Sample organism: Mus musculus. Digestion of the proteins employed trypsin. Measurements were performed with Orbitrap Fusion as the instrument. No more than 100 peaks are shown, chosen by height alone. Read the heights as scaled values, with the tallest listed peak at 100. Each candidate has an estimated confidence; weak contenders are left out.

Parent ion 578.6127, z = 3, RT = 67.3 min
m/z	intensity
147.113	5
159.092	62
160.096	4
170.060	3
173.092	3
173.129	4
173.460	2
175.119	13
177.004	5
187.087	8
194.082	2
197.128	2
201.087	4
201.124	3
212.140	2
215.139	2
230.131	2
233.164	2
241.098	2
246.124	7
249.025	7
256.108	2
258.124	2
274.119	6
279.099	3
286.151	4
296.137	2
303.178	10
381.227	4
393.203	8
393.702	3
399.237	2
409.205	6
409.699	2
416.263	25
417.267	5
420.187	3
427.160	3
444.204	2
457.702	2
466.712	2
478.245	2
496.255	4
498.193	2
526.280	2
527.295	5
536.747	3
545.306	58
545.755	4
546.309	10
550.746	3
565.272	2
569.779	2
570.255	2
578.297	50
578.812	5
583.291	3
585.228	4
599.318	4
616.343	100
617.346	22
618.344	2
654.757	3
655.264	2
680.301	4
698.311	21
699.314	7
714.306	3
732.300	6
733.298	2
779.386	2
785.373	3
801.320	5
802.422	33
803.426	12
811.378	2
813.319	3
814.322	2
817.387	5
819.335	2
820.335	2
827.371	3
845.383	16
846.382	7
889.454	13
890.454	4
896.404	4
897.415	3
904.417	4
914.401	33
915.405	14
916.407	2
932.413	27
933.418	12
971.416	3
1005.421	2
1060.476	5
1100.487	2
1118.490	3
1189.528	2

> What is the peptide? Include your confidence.
ISAHSSDFSWAELQR (0.99)

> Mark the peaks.
W immonium: 159.092
W immonium iso1: 160.096
internal AE-CO: 173.092
a(2): 173.129
y(1): 175.119
internal AE: 201.087
b(2): 201.124
internal WA-CO: 230.131
internal SW-CO: 246.124
internal SW-H2O: 256.108
internal WA: 258.124
internal SW: 274.119
y(2)-NH3: 286.151
internal SAH: 296.137
y(2): 303.178
y(6)-NH3(2+): 393.203
y(6)-NH3(2+) iso1: 393.702
y(3)-NH3: 399.237
y(3): 416.263
y(3) iso1: 417.267
internal HSSD: 427.160
b(9)-H2O(2+): 457.702
b(9)(2+): 466.712
b(5)-H2O: 478.245
b(5): 496.255
y(4)-H2O: 527.295
y(4): 545.306
y(4) iso1: 546.309
b(10)-H2O(2+): 550.746
b(6)-H2O: 565.272
b(6): 583.291
y(5)-NH3: 599.318
y(5): 616.343
y(5) iso1: 617.346
y(5) iso2: 618.344
b(7)-H2O: 680.301
b(7): 698.311
b(7) iso1: 699.314
y(6): 802.422
y(6) iso1: 803.426
a(8): 817.387
b(8)-H2O: 827.371
b(8): 845.383
b(8) iso1: 846.382
y(7): 889.454
y(7) iso1: 890.454
a(9): 904.417
b(9)-H2O: 914.401
b(9)-H2O iso1: 915.405
b(9)-H2O iso2: 916.407
b(9): 932.413
b(9) iso1: 933.418
b(10)-H2O: 1100.487
b(10): 1118.490
b(11): 1189.528